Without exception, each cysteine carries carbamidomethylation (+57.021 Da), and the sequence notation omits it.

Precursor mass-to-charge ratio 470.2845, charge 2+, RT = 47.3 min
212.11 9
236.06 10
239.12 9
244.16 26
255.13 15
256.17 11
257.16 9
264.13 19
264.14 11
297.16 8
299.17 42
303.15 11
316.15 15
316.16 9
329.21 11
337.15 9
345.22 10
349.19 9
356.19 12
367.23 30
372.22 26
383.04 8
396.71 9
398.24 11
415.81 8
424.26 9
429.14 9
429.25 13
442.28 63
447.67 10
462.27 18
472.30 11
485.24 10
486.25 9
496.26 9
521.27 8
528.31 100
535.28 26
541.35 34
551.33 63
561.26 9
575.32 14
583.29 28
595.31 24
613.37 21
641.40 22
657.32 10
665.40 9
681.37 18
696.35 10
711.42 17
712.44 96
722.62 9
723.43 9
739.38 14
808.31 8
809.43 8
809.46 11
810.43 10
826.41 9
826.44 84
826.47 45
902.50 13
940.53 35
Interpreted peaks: 244.16 (y2 +PK), 372.22 (y4 +GA), 528.31 (y6 +GV), 641.40 (y7 +I), 712.44 (y8 +A), 826.47 (y9 +N), 299.17 (b3 +LNA), 809.46 (y9-NH3), 356.19 (int(NAIG))
Best match: LNAIGVGAPK, 0.99
Modified residues: none; Monoisotopic mass: 938.5549 Da; Mass error: -0.5 ppm; Matched intensity: 30%; Backbone bonds with an ion: 6 of 9; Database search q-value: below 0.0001; Protein match: Response regulator mcs4 (mcs4, P87323); Species: Schizosaccharomyces pombe; Measured neutral mass: 938.554 Da

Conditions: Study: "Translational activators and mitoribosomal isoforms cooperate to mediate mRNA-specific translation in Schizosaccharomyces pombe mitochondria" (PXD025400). Sample: Schizosaccharomyces pombe 927. Experimental condition: material: mitochondria; extract: anti-cMyc immunoprecipitate. Digestion was done with trypsin. Recorded on timsTOF Pro.